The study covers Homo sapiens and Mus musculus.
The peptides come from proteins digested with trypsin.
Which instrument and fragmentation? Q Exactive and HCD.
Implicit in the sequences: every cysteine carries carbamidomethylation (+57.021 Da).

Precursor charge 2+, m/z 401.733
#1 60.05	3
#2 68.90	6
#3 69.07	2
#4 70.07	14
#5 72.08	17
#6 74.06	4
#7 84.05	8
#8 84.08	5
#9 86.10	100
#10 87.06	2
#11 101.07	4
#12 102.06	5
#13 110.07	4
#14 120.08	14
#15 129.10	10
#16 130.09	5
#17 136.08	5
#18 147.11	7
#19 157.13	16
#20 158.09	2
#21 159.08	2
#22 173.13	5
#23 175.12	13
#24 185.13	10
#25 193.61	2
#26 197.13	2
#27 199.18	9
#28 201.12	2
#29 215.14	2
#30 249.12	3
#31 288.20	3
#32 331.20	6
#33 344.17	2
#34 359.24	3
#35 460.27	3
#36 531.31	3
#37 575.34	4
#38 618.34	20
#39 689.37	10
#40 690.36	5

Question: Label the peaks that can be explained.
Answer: 86.10 immonium L/I, 618.34 y5, 72.08 immonium V, 157.13 a2, 175.12 y1, 689.37 y6, 185.13 b2, 60.05 immonium S, 531.31 y4, 460.27 y3, 344.17 y2-NH3, 158.09 y1-NH3, 159.08 int(AS)

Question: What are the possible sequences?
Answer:
1. IASAVWR, 0.99

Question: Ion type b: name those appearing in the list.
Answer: b2.